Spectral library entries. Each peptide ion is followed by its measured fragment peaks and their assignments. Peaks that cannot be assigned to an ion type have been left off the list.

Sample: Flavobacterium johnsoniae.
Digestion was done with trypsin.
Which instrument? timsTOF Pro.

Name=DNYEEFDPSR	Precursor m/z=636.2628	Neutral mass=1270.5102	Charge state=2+
	230.076  16 (b2)
	293.112  17 (int(YE))
	359.201  53 (y3)
	393.133  7 (b3)
	474.231  24 (y4)
	504.176  9 (b4-H2O)
	505.161  20 (b4-NH3)
	512.726  7 (y8-H2O(2+))
	521.729  10 (y8(2+))
	621.296  93 (y5)
	750.340  100 (y6)
	861.367  16 (y7-H2O)
	879.392  36 (y7)
	913.320  7 (b7)
	1042.448  29 (y8)
Assignment confidence: 0.99